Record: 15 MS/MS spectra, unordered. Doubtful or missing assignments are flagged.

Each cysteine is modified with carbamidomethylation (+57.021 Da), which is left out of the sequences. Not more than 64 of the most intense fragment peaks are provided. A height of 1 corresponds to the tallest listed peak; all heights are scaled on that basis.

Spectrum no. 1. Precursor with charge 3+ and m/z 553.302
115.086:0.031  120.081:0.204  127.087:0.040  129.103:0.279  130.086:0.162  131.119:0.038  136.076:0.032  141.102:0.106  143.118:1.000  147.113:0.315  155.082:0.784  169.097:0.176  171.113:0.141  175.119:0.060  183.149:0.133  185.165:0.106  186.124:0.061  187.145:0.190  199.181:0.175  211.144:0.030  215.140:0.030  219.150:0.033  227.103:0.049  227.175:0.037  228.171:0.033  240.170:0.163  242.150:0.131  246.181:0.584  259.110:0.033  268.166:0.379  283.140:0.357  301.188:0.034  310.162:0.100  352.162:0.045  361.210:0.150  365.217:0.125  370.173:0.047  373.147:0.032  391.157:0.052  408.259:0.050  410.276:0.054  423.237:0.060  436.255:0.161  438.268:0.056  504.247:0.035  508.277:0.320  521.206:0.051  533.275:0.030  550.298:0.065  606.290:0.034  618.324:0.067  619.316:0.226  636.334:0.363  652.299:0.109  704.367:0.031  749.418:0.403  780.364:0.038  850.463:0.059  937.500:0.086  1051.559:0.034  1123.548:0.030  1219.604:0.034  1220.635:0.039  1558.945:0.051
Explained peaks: no ion series assigned
Leading candidate: no reliable match

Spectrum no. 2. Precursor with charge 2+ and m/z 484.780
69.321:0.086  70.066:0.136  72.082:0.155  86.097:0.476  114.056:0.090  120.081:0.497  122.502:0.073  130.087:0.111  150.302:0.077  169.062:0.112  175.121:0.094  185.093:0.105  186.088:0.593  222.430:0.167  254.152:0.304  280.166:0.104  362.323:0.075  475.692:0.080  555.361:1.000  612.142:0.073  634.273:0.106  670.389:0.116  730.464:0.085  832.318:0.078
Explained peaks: 70.066 is imm P, 86.097 is imm L/I, 169.062 is b(2)-NH3, 175.121 is y(1), 186.088 is b(2), 555.361 is y(5), 670.389 is y(6)
Leading candidate: ANIDPLGIR
Match probability: 0.80

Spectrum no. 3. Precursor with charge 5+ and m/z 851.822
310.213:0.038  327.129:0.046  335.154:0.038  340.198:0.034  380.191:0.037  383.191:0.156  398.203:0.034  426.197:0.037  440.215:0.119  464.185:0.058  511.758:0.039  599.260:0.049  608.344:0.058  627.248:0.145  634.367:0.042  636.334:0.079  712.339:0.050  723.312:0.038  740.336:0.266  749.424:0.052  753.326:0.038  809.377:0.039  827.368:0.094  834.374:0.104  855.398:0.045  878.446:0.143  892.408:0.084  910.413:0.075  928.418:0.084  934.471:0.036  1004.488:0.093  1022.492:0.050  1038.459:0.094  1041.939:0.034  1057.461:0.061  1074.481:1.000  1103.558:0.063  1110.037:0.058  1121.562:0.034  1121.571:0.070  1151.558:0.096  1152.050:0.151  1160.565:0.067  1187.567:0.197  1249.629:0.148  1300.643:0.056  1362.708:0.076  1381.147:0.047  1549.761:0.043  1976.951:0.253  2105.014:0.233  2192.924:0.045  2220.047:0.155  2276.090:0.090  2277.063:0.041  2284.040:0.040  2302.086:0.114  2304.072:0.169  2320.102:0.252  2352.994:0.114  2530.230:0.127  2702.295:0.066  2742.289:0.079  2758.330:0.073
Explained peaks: no ion series assigned
Leading candidate: no reliable match

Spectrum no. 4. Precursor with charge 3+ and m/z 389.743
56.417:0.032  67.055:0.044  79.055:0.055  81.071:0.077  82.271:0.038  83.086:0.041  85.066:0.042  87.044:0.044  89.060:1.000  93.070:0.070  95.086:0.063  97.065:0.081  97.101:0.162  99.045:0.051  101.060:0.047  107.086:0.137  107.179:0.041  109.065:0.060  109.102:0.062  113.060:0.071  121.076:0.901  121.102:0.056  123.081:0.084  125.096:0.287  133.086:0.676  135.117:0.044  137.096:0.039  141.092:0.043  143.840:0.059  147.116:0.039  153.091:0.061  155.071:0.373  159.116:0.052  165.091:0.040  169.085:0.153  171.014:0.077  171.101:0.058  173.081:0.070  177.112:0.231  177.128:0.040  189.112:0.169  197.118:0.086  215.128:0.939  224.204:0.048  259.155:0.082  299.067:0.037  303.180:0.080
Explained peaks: no ion series assigned
Leading candidate: not identified

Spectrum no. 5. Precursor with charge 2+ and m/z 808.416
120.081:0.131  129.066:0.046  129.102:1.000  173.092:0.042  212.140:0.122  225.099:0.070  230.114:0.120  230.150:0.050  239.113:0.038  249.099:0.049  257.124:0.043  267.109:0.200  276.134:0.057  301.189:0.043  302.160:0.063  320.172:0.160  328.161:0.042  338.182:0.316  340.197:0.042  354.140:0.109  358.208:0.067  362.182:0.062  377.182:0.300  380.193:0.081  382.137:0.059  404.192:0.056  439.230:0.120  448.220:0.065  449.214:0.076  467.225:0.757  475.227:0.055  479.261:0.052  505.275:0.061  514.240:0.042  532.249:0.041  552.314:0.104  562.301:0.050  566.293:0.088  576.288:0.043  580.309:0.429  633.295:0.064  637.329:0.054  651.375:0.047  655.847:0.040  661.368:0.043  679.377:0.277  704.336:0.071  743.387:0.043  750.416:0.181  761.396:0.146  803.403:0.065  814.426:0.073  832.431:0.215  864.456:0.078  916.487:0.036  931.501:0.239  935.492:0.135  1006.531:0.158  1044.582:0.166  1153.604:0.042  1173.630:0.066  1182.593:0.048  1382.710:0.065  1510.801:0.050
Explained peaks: no ion series assigned
Leading candidate: none found

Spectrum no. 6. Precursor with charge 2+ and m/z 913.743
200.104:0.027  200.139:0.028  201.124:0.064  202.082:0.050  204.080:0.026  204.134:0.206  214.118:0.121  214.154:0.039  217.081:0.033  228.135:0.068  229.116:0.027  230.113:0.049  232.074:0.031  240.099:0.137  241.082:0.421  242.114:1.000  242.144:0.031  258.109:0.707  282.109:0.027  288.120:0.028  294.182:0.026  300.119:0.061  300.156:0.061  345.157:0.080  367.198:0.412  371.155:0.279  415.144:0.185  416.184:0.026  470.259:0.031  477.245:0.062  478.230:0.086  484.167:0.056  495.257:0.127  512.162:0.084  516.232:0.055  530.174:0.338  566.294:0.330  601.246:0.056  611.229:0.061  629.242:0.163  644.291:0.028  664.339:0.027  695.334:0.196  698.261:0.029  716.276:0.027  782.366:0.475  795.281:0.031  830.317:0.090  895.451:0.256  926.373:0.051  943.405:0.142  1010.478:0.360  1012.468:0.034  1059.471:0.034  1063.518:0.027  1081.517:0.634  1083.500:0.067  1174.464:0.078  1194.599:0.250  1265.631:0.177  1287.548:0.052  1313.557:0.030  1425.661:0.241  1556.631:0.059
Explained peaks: no ion series assigned
Leading candidate: none found

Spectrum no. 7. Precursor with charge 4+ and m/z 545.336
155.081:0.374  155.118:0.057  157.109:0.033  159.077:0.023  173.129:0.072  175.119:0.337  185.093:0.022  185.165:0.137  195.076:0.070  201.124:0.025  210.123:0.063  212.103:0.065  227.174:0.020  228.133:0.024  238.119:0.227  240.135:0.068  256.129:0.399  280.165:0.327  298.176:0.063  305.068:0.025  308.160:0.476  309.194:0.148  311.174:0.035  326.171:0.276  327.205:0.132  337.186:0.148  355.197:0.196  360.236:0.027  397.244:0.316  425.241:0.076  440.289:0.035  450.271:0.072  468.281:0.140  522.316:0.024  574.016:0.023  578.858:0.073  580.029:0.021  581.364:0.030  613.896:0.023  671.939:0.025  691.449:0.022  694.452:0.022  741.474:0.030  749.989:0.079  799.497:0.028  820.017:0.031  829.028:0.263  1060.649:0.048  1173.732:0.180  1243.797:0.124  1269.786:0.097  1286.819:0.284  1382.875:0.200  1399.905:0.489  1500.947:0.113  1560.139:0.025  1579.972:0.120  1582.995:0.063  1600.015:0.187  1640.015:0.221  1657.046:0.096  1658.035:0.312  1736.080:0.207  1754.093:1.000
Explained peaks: no ion series assigned
Leading candidate: none found

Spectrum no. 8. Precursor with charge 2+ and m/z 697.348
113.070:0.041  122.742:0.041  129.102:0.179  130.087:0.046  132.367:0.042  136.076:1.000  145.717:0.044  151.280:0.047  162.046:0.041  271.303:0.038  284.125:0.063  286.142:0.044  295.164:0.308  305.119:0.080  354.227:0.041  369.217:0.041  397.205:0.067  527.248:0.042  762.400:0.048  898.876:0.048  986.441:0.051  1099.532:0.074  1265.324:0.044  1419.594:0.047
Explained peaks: 136.076 is imm Y, 284.125 is internal PEG, 295.164 is y(2), 397.205 is internal PEGL, 986.441 is b(9), 1099.532 is b(10)
Leading candidate: TKQESEPEGLYL
Match probability: 0.40

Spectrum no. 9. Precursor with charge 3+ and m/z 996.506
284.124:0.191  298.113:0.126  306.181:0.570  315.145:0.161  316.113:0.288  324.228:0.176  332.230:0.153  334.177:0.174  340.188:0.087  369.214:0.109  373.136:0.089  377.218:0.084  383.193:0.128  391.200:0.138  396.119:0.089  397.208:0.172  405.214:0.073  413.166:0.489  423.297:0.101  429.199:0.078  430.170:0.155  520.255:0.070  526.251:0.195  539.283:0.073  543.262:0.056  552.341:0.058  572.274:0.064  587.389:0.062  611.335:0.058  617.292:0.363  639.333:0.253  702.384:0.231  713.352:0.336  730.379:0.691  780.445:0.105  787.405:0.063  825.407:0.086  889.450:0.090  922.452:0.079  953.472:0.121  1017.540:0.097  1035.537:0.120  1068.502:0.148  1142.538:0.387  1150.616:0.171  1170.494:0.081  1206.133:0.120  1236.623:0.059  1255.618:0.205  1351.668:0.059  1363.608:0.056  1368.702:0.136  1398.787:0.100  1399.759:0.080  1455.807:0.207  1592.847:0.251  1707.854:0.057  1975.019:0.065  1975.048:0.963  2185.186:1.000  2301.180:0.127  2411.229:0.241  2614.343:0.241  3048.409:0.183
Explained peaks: no ion series assigned
Leading candidate: no reliable match

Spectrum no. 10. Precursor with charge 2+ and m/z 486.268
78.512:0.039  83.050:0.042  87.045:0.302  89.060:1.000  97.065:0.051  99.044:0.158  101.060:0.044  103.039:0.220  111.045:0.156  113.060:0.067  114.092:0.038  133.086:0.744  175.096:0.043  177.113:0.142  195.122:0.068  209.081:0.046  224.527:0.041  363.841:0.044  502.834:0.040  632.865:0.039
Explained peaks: no ion series assigned
Leading candidate: unassigned

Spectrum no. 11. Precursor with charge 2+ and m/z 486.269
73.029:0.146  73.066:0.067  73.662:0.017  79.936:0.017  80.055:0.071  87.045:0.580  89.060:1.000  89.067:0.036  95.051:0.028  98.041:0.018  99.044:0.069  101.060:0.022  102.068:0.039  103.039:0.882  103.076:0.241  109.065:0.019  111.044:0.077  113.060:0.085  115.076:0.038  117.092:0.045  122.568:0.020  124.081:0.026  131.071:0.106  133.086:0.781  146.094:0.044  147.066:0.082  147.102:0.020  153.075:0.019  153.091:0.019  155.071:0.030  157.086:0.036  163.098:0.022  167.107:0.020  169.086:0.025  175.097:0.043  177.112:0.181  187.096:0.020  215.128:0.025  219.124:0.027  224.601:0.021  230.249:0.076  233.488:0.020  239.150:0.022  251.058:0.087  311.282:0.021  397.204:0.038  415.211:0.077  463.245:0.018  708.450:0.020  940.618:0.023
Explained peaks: no ion series assigned
Leading candidate: none found

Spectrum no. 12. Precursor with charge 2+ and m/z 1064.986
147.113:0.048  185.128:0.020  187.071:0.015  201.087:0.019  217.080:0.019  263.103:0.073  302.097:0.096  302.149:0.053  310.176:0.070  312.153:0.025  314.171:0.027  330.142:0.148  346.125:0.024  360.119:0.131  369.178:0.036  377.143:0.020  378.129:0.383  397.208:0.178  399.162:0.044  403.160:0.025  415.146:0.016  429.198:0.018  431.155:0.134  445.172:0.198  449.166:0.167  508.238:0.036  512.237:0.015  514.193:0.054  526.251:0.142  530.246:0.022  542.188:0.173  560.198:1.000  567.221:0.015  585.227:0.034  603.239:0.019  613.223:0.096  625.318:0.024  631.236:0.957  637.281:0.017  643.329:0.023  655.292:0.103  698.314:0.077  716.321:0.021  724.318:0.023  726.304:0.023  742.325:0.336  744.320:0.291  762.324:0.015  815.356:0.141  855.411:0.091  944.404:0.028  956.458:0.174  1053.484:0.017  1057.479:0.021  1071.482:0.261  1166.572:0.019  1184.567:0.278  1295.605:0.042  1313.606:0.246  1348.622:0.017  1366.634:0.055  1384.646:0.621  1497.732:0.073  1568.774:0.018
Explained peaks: no ion series assigned
Leading candidate: not identified

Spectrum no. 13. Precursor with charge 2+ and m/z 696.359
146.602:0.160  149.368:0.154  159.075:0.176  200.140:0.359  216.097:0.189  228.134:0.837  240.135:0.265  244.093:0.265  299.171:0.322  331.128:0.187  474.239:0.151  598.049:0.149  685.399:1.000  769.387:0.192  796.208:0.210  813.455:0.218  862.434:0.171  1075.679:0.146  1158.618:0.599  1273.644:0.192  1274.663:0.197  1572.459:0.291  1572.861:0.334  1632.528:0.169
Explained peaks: no ion series assigned
Leading candidate: unknown

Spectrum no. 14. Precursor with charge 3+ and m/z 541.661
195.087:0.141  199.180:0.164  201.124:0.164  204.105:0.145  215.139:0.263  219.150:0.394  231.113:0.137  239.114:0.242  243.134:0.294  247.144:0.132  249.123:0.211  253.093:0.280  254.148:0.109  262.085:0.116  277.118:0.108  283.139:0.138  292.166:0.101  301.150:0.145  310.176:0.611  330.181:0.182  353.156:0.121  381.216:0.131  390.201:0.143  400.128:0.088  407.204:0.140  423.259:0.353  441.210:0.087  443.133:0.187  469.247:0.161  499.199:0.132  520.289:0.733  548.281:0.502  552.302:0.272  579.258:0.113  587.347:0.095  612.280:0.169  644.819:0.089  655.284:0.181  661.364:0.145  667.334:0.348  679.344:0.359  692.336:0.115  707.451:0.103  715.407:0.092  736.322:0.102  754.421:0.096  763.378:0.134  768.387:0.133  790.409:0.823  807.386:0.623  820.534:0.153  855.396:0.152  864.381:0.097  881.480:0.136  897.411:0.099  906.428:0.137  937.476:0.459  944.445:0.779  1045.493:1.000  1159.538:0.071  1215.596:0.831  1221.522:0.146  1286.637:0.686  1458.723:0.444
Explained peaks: no ion series assigned
Leading candidate: unknown

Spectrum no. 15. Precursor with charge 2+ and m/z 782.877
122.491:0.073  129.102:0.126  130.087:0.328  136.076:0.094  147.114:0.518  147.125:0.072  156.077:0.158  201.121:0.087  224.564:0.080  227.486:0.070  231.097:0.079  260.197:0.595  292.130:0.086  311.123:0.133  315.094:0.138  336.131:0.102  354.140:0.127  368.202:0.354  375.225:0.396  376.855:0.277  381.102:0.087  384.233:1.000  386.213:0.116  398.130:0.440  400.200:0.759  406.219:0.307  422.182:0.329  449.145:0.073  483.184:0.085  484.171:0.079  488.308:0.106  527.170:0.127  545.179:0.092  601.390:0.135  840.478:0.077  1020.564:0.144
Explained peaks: 129.102 is y(1)-H2O, 130.087 is y(1)-NH3, 136.076 is imm Y, 147.114 is y(1), 260.197 is y(2), 336.131 is b(3)-H2O, 354.140 is b(3), 375.225 is y(3), 483.184 is b(4)
Leading candidate: (pyro)-QNQEYQRLM(ox)DIK
Match probability: 0.60

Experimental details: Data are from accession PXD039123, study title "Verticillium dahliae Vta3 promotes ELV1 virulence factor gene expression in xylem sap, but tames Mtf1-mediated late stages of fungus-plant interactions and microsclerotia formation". Sample from Verticillium dahliae JR2. Mycelium grown 5 days in potato dextrose medium; protein extraction, GFP-Trap agarose pull-down, chloroform-methanol extraction, trypsin digest with RapiGest, StageTip cleanup; nanoLC-MS/MS on Q Exactive HF (HCD), MaxQuant/Perseus label-free analysis. The peptides come from proteins digested with trypsin. Instrument of acquisition: Q Exactive HF. Processing: isotope clusters collapsed and converted to charge 1; other peaks left as measured.